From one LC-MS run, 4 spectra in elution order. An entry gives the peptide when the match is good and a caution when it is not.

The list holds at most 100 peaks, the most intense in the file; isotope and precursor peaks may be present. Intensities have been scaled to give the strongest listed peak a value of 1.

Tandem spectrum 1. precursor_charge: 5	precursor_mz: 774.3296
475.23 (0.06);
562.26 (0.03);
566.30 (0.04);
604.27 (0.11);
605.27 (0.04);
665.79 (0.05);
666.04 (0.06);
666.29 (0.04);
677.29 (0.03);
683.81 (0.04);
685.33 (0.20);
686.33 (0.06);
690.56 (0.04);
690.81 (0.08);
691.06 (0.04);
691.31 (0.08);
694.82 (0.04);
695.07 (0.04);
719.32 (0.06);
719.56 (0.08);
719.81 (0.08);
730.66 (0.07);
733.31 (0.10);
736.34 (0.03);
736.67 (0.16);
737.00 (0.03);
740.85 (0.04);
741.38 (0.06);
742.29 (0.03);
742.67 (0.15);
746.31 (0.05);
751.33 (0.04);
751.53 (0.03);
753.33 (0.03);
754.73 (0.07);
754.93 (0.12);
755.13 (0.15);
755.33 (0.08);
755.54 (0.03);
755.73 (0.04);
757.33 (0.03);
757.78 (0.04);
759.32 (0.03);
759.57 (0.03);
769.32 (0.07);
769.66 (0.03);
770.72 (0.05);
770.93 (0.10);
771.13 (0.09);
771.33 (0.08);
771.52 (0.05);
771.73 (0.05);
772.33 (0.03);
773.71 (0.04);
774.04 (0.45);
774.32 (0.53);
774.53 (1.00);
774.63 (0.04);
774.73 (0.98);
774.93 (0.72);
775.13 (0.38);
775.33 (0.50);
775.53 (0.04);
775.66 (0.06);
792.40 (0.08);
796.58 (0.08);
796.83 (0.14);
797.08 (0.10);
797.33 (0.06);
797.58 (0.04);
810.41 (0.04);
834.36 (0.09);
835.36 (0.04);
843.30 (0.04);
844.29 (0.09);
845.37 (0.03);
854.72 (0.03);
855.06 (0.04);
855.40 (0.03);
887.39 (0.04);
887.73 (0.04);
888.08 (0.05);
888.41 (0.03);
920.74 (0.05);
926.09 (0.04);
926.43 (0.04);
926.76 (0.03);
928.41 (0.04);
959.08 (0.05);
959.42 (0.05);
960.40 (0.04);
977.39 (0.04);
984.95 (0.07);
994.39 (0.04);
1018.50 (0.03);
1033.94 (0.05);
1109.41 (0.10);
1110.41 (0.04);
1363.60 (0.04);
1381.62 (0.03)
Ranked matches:
1. STRPQDAGPHARPPS(ph)S(ph)SGRSVEGQGVDC(cam)TEEANDR	10%
2. STRPQDAGPHARPPS(ph)SSGRS(ph)VEGQGVDC(cam)TEEANDR	10%
3. STRPQDAGPHARPPSS(ph)SGRS(ph)VEGQGVDC(cam)TEEANDR	10%
4. STRPQDAGPHARPPS(ph)SS(ph)GRSVEGQGVDC(cam)TEEANDR	10%
Peak annotations under the best match: 475.23 y4 | 604.27 y5 +E | 733.31 y6 +E | 834.36 y7 +T | 994.39 y8 +C(cam) | 1109.41 y9 +D | 685.33 b6 | 887.39 b25 3+ | 754.73 precursor-H3PO4 5+ | 770.72 precursor-H2O 5+ | 770.93 precursor-NH3 5+ | 605.27 y5 isotope | 686.33 b6 isotope | 754.93 precursor-H3PO4 5+ isotope | 755.13 precursor-H3PO4 5+ 2nd isotope | 755.33 precursor-H3PO4 5+ 3rd isotope | 771.13 precursor-NH3 5+ isotope | 771.33 precursor-NH3 5+ 2nd isotope | 771.52 precursor-NH3 5+ 3rd isotope | 835.36 y7 isotope | 1110.41 y9 isotope

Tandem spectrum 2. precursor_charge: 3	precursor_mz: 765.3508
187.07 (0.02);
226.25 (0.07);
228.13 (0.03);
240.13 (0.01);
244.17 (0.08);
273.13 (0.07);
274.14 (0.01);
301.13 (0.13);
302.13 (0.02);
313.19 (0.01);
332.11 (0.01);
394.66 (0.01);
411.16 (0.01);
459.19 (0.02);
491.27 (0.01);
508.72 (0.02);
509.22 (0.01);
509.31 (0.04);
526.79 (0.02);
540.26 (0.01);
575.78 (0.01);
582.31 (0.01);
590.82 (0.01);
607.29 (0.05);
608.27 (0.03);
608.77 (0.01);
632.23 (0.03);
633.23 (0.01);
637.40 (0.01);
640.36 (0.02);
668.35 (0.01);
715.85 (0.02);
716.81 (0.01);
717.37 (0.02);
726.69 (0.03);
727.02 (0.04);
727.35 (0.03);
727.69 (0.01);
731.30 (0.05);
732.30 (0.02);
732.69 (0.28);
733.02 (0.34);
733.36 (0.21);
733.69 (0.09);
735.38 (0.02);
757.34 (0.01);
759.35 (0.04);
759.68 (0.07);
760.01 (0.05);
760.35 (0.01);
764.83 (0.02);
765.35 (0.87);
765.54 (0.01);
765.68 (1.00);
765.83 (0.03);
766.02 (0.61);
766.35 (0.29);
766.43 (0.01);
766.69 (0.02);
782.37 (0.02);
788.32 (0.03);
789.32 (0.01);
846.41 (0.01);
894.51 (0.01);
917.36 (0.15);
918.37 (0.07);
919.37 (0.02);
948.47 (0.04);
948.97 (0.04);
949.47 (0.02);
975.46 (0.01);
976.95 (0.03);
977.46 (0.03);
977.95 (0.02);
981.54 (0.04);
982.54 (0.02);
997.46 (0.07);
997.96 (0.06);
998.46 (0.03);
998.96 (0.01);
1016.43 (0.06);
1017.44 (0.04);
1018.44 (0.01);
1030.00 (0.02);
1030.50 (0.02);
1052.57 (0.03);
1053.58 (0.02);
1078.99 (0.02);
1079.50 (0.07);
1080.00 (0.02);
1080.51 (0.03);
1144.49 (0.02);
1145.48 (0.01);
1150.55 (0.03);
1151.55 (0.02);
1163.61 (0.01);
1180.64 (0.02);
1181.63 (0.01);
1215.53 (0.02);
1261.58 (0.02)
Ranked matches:
1. HYSEDVGEVQASQEKPVS(ph)PK	99%
Peak annotations: 244.17 y2 +PK | 411.16 y3 +S(ph) | 607.29 y5 +PV | 735.38 y6 +K | 540.26 y9 2+ +SQE | 1150.55 y10 +A | 575.78 y10 2+ | 782.37 y14 2+ | 997.46 y18 2+ | 1078.99 y19 2+ +Y | 301.13 b2 +HY | 632.23 b5 +SED | 731.30 b6 +V | 788.32 b7 +G | 394.66 b7 2+ | 917.36 b8 +E | 459.19 b8 2+ | 1016.43 b9 +V | 508.72 b9 2+ | 1144.49 b10 +Q | 1215.53 b11 +A | 608.27 b11 2+ | 313.19 y3-H3PO4 | 509.31 y5-H3PO4 | 637.40 y6-H3PO4 | 717.37 y6-H2O | 846.41 y7-H2O | 894.51 y8-H3PO4 | 975.46 y8-NH3 | 981.54 y9-H3PO4 | 491.27 y9-H3PO4 2+ | 1052.57 y10-H3PO4 | 526.79 y10-H3PO4 2+ | 1180.64 y11-H3PO4 | 1261.58 y11-NH3 | 590.82 y11-H3PO4 2+ | 640.36 y12-H3PO4 2+ | 948.47 y18-H3PO4 2+ | 1030.00 y19-H3PO4 2+ | 976.95 b18-H3PO4 2+ | 273.13 a2 | 732.69 precursor-H3PO4 3+ | 759.35 precursor-H2O 3+ | 759.68 precursor-NH3 3+ | 765.35 precursor 3+ | 187.07 internal GE | 228.13 internal VQ | 332.11 internal SED | 274.14 a2 isotope | 302.13 b2 isotope | 509.22 b9 2+ isotope | 633.23 b5 isotope | 732.30 b6 isotope | 733.02 precursor-H3PO4 3+ isotope | 733.36 precursor-H3PO4 3+ 2nd isotope | 733.69 precursor-H3PO4 3+ 3rd isotope | 760.01 precursor-NH3 3+ isotope | 760.35 precursor-NH3 3+ 2nd isotope | 765.68 precursor 3+ isotope | 766.02 precursor 3+ 2nd isotope | 766.35 precursor 3+ 3rd isotope | 789.32 b7 isotope | 918.37 b8 isotope | 919.37 b8 2nd isotope | 948.97 y18-H3PO4 2+ isotope | 949.47 y18-H3PO4 2+ 2nd isotope | 977.46 b18-H3PO4 2+ isotope | 977.95 b18-H3PO4 2+ 2nd isotope | 982.54 y9-H3PO4 isotope | 997.96 y18 2+ isotope | 998.46 y18 2+ 2nd isotope | 998.96 y18 2+ 3rd isotope | 1017.44 b9 isotope | 1018.44 b9 2nd isotope | 1030.50 y19-H3PO4 2+ isotope | 1053.58 y10-H3PO4 isotope | 1145.48 b10 isotope | 1151.55 y10 isotope | 1181.63 y11-H3PO4 isotope

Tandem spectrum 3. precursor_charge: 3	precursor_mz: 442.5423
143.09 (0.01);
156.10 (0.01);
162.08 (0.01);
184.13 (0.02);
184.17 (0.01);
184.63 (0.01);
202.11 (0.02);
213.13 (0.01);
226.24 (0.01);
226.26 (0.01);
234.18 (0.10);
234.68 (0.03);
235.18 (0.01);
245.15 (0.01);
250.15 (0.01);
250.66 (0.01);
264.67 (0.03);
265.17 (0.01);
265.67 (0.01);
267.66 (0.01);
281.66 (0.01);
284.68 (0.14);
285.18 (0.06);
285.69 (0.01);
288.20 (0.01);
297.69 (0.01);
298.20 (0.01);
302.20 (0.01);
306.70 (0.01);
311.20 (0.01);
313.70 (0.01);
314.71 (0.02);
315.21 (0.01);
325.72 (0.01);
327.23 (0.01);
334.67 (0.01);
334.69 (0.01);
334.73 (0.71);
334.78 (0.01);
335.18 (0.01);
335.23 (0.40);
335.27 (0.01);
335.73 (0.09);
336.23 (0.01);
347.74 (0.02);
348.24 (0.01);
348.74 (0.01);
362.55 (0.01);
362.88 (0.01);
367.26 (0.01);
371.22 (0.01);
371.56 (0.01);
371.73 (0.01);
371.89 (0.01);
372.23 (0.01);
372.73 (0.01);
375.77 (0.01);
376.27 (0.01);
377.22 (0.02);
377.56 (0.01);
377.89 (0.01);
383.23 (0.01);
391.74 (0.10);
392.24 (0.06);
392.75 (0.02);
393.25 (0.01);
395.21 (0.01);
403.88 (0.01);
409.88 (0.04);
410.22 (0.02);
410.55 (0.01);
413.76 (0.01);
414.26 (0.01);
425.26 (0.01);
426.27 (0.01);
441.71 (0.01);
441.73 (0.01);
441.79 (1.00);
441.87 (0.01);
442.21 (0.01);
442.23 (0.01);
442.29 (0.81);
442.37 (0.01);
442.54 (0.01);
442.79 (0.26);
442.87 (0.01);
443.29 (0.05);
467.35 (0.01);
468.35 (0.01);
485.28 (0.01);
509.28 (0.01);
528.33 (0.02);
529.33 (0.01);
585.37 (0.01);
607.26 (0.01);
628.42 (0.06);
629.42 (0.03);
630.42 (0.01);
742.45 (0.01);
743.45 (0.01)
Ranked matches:
1. S(ph)LRTS(ph)PVHLR	35%
2. SLRT(ph)S(ph)PVHLR	20%
Peak annotations under the best match: 288.20 y2 +LR | 425.26 y3 +H | 213.13 y3 2+ | 311.20 y5 2+ +PV | 607.26 b5-H3PO4 | 409.88 precursor-H3PO4 3+ | 442.54 precursor 3+ | 410.22 precursor-H3PO4 3+ isotope | 410.55 precursor-H3PO4 3+ 2nd isotope | 426.27 y3 isotope

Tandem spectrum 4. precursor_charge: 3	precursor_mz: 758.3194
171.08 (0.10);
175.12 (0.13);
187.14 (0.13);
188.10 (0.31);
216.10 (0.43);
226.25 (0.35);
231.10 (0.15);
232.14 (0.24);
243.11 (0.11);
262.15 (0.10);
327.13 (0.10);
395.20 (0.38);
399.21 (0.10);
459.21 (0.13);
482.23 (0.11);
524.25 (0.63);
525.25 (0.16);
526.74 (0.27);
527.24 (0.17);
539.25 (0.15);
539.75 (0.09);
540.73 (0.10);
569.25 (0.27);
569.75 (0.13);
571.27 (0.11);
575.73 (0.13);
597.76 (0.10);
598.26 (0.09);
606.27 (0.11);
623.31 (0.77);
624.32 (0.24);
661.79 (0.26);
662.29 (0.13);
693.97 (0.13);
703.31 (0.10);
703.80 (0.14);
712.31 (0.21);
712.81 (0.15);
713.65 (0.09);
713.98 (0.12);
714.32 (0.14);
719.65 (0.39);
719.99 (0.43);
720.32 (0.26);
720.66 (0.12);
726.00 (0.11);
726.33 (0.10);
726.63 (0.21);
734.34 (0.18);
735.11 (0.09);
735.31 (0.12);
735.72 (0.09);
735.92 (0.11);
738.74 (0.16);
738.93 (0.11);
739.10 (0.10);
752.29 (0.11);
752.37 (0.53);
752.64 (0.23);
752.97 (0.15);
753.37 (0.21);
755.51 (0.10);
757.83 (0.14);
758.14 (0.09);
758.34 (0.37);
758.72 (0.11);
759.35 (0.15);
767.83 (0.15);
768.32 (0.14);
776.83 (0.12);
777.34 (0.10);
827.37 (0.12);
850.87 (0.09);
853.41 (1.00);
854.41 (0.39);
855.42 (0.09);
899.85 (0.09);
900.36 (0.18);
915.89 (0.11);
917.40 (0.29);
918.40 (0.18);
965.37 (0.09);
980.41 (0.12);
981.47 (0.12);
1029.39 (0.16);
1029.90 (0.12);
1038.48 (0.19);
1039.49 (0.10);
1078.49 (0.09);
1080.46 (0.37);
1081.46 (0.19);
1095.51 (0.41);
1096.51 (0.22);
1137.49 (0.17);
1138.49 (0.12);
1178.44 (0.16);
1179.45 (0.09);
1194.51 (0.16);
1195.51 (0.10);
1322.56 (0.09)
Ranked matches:
1. KPESEYGS(ph)GYGGQTEVEYGR	95%
Peak annotations: 175.12 y1 +R | 232.14 y2 +G | 395.20 y3 +Y | 524.25 y4 +E | 623.31 y5 +V | 853.41 y7 +TE | 981.47 y8 +Q | 1038.48 y9 +G | 1095.51 y10 +G | 571.27 b5 | 734.34 b6 +Y | 1178.44 b10 | 482.23 y8-H2O 2+ | 1078.49 y10-NH3 | 539.25 y10-H2O 2+ | 917.40 b9-H3PO4 | 459.21 b9-H3PO4 2+ | 1080.46 b10-H3PO4 | 540.73 b10-H3PO4 2+ | 1137.49 b11-H3PO4 | 569.25 b11-H3PO4 2+ | 1194.51 b12-H3PO4 | 597.76 b12-H3PO4 2+ | 1322.56 b13-H3PO4 | 661.79 b13-H3PO4 2+ | 712.31 b14-H3PO4 2+ | 752.29 b14-H2O 2+ | 776.83 b15-H3PO4 2+ | 752.64 precursor-NH3 3+ | 231.10 internal TE | 243.11 internal GGQ | 525.25 y4 isotope | 569.75 b11-H3PO4 2+ isotope | 598.26 b12-H3PO4 2+ isotope | 624.32 y5 isotope | 662.29 b13-H3PO4 2+ isotope | 712.81 b14-H3PO4 2+ isotope | 752.97 precursor-NH3 3+ isotope | 777.34 b15-H3PO4 2+ isotope | 854.41 y7 isotope | 918.40 b9-H3PO4 isotope | 1039.49 y9 isotope | 1081.46 b10-H3PO4 isotope | 1096.51 y10 isotope | 1138.49 b11-H3PO4 isotope | 1179.45 b10 isotope | 1195.51 b12-H3PO4 isotope

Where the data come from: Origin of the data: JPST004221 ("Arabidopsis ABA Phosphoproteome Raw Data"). The sample derives from Arabidopsis thaliana. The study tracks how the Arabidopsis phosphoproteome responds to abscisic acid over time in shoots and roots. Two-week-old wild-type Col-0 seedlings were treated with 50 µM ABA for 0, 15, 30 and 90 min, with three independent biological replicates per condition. Conditions of this sample: strain: Col-0; genotype: wild type; material: root; treatment: abscisic acid (ABA); dose: 50 µM; time: 0 min; extract: phosphopeptide enrichment (HAMMOC). Proteins were proteolysed with trypsin. Tandem mass spectra were obtained on Q Exactive by means of HCD fragmentation.